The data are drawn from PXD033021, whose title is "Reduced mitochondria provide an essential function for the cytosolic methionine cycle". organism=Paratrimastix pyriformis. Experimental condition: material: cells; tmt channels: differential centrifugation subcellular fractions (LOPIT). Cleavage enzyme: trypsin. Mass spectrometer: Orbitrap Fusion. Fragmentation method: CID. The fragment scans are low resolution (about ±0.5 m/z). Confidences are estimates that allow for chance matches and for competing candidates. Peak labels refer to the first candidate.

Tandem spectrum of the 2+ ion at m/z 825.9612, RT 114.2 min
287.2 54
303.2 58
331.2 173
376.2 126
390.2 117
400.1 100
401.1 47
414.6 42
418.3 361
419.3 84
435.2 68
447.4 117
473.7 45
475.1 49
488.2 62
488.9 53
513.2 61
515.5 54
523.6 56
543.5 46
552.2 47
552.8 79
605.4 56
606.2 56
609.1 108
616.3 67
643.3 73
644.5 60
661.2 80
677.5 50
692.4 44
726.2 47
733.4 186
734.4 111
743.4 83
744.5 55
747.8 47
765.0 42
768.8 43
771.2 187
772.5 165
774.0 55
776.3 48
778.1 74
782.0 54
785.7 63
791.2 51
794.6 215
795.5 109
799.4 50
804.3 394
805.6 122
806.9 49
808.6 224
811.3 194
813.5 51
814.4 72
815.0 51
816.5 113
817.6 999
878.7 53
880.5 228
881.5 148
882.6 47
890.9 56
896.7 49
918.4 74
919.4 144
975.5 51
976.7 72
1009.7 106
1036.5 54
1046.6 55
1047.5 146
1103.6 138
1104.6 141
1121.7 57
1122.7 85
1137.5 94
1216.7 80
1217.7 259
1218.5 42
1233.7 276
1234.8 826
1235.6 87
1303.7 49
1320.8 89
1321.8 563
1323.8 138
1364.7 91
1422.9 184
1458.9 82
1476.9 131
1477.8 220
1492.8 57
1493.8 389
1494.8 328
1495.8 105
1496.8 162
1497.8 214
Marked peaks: {"435.2": "y3", "605.4": "y5", "733.4": "y7", "880.5": "y8", "1233.7": "y11", "331.2": "b1", "418.3": "b2", "643.3": "b4", "918.4": "b6", "975.5": "b7", "1046.6": "b8", "1103.6": "b9", "1216.7": "b10", "1476.9": "b12", "1303.7": "y12-NH3", "400.1": "b2-H2O", "303.2": "a1", "390.2": "a2", "743.4": "a5", "419.3": "b2+i", "734.4": "y7+i", "881.5": "y8+i"}
Hits:
1. (+229.16)-TSPQQFGAGIFLR (prob. 99%)
Modified residues: a TMT 6/10/11-plex tag on the N-terminus
Elemental formula: C73[13C]4H120N19[15N]O20
Mass error: -0.8 ppm
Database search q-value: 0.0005